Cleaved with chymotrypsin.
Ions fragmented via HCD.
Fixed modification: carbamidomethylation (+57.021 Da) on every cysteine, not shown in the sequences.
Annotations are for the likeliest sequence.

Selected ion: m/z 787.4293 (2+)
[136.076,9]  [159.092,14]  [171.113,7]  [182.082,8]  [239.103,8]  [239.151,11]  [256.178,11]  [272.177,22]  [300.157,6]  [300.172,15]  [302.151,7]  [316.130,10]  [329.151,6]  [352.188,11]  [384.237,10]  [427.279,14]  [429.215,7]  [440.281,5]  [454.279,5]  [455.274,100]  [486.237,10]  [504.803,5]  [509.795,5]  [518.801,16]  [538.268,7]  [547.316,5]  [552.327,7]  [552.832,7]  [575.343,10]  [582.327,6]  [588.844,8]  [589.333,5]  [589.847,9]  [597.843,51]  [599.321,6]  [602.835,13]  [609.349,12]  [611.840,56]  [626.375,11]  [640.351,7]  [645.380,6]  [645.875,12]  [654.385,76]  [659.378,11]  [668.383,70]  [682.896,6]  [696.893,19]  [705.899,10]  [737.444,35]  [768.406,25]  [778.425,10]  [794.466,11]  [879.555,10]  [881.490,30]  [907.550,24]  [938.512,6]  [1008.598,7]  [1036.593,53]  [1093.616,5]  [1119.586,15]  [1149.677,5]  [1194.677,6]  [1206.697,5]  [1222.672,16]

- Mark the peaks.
  182.082 (y1); 239.103 (y2); 352.188 (y3); 538.268 (y4); 1119.586 (y10); 256.178 (b2); 384.237 (b3); 455.274 (b4); 552.327 (b5); 609.349 (b6); 737.444 (b7); 794.466 (b8); 907.550 (b9); 454.279 (b9^2); 1036.593 (b10); 518.801 (b10^2); 1222.672 (b11); 611.840 (b11^2); 668.383 (b12^2); 696.893 (b13^2); 239.151 (b2-NH3); 509.795 (b10-H2O^2); 602.835 (b11-H2O^2); 659.378 (b12-H2O^2); 427.279 (a4); 879.555 (a9); 1008.598 (a10); 1194.677 (a11); 778.425 (precursor-H2O^2); 171.113 (GL internal); 272.177 (WI-CO internal); 300.157 (GLE internal); 300.172 (WI internal); 316.130 (EW internal); 429.215 (LEW internal); 486.237 (GLEW internal); 582.327 (PGKGLE internal); 136.076 (imm Y); 159.092 (imm W)

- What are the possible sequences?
  1. VRQAPGKGLEWIGY (confidence 99%)